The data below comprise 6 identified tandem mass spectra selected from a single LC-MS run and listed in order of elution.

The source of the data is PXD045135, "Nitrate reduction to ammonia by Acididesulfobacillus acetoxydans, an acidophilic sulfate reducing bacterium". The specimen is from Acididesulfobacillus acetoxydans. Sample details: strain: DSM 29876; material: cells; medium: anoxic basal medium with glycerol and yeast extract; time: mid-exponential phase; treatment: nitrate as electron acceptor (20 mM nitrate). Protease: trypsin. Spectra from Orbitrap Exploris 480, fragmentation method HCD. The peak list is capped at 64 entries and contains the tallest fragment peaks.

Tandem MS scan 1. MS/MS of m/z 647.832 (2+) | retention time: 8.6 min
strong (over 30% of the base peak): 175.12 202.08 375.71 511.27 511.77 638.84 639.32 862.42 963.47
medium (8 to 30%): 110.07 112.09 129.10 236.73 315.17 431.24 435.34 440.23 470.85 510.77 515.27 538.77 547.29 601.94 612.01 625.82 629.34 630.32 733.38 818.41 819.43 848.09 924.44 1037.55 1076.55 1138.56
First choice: SNLTEYRAQGR - near certain, 99%
Modifications: none; From protein: DNA gyrase subunit A (gyrA, A0A8S0Y1R4); Precursor neutral mass: 1293.649 Da
Peak identities:
| m/z | ion |
|---|---|
| 175.12 | y1 |
| 431.24 | y4 |
| 375.71 | y6^2 |
| 440.23 | y7^2 |
| 547.29 | y9^2 |
| 202.08 | b2 |
| 315.17 | b3 |
| 733.38 | y6-17 |
| 862.42 | y7-17 |
| 963.47 | y8-17 |
| 1076.55 | y9-17 |
| 639.32 | prec-17^2 |
| 112.09 | R-17 immonium |

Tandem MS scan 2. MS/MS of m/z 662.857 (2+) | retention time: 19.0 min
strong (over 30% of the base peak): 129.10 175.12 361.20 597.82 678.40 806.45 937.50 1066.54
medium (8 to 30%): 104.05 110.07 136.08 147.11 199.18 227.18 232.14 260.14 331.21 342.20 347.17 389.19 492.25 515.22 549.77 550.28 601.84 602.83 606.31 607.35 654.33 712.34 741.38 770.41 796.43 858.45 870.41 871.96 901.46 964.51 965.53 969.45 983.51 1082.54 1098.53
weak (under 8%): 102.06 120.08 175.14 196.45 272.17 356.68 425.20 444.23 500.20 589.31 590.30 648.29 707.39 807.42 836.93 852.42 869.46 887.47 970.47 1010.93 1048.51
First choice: ILDLEHKDWR - near certain, 99%
Modifications: none; From protein: Glyceraldehyde-3-phosphate dehydrogenase (DEACI_2591, A0A8S0X5T8); Precursor neutral mass: 1323.699 Da
Peak identities:
| m/z | ion |
|---|---|
| 175.12 | y1 |
| 361.20 | y2 |
| 741.38 | y5 |
| 870.41 | y6 |
| 983.51 | y7 |
| 492.25 | y7^2 |
| 1098.53 | y8 |
| 549.77 | y8^2 |
| 606.31 | y9^2 |
| 227.18 | b2 |
| 342.20 | b3 |
| 964.51 | b8 |
| 852.42 | y6-18 |
| 199.18 | a2 |
| 102.06 | E immonium |
| 110.07 | H immonium |
Likely also present: MKEMQAYIGVR/2 at m/z 663.34, with b2 260.14, y3 331.21, b3 389.19, y5 607.35, b5 648.29, y6 678.40, y7 806.45, y9 1066.54

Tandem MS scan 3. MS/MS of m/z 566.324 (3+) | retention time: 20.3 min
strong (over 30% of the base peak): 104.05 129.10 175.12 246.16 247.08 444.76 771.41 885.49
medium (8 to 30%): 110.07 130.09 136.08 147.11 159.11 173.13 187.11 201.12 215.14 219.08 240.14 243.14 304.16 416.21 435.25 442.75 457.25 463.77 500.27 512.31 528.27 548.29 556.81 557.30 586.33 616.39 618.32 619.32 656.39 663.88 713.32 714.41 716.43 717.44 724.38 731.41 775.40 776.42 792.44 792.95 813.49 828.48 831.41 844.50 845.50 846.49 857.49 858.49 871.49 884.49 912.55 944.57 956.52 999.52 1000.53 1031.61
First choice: LSGINATQVVKPDLGGK - very likely, 90%
Modifications: none; From protein: Conserved protein (DEACI_0900, A0A8S0W217); Precursor neutral mass: 1695.950 Da
Peak identities:
| m/z | ion |
|---|---|
| 147.11 | y1 |
| 586.33 | y6 |
| 714.41 | y7 |
| 813.49 | y8 |
| 912.55 | y9 |
| 663.88 | y13^2 |
| 792.44 | y16^2 |
| 201.12 | b2 |
| 884.49 | b9 |
| 129.10 | y1-18 |
| 130.09 | y1-17 |
| 187.11 | y2-17 |
| 240.14 | b3-18 |
| 173.13 | a2 |
| 792.95 | y16^2 13C |

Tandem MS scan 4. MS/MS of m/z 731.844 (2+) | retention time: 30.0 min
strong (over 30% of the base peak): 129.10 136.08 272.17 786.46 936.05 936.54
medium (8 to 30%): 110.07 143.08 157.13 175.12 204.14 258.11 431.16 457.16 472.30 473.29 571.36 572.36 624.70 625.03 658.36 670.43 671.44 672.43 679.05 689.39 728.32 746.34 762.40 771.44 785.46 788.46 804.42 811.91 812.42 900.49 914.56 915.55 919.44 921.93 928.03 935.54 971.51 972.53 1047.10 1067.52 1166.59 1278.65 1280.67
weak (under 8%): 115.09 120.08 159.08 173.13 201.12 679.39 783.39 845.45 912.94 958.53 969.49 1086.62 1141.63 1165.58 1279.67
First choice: (pyro)-QFGDLDDPTSTVGK - very likely, 90%
Modifications: cyclisation to pyroglutamate on the N-terminus; From protein: 4Fe-4S ferredoxin-type, iron-sulphur binding domain protein (DEACI_2563, A0A8S0WGH5); Precursor neutral mass: 1461.673 Da
Peak identities:
| m/z | ion |
|---|---|
| 204.14 | y2 |
| 689.39 | y7 |
| 804.42 | y8 |
| 919.44 | y9 |
| 431.16 | b4 |
| 129.10 | y1-18 |
| 120.08 | F immonium |
Likely also present: SRLDSVIEALGYGPDKAGIHTPEESER/4 at m/z 732.37, with y1 175.12, b6 658.36, y6 746.34, b7 771.44, b11 1141.63

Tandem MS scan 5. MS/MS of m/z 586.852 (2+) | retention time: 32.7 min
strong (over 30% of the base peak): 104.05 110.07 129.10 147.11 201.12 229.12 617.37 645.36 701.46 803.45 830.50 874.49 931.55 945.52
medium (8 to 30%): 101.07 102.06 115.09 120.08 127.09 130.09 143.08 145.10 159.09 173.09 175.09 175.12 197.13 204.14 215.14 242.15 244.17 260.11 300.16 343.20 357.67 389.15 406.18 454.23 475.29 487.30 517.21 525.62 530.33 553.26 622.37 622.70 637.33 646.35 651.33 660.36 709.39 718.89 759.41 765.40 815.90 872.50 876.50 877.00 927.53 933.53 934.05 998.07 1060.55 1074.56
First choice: AAVTEIISALGK - near certain, 99%
Modifications: none; From protein: Replication restart protein PriA (priA, A0A8S0VY91); Precursor neutral mass: 1171.689 Da
Peak identities:
| m/z | ion |
|---|---|
| 147.11 | y1 |
| 204.14 | y2 |
| 475.29 | y5 |
| 701.46 | y7 |
| 830.50 | y8 |
| 931.55 | y9 |
| 143.08 | b2 |
| 242.15 | b3 |
| 343.20 | b4 |
| 129.10 | y1-18 |
| 130.09 | y1-17 |
| 454.23 | b5-18 |
| 115.09 | a2 |
| 102.06 | E immonium |

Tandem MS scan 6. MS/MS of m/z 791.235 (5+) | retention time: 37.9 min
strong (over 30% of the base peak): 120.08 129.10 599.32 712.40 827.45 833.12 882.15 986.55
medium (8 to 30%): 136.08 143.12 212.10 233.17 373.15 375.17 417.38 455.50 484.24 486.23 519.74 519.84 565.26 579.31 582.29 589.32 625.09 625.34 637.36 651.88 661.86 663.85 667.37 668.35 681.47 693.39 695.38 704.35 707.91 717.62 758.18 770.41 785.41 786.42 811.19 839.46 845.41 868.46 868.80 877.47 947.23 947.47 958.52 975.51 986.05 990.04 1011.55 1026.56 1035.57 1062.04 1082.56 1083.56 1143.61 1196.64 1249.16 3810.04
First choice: SGNNLIIPADSLLFPNSEVTLAHYKLWQEKIQANK - very likely, 90%
Modifications: none; From protein: Bacterial extracellular solute-binding protein (DEACI_3300, A0A8S0X0J7); Precursor neutral mass: 3951.139 Da
Peak identities:
| m/z | ion |
|---|---|
| 958.52 | y8 |
| 693.39 | y11^2 |
| 986.05 | y16^2 |
| 1035.57 | y17^2 |
| 1143.61 | y19^2 |
| 1249.16 | y21^2 |
| 833.12 | y21^3 |
| 882.15 | y22^3 |
| 986.55 | y25^3 |
| 373.15 | b4 |
| 486.23 | b5 |
| 599.32 | b6 |
| 712.40 | b7 |
| 1082.56 | b11 |
| 129.10 | y1-18 |
| 1026.56 | y17-18^2 |
| 582.29 | b6-17 |
| 695.38 | b7-17 |
| 212.10 | int. PN |
| 484.24 | int. PADSL |
| 120.08 | F immonium |
| 136.08 | Y immonium |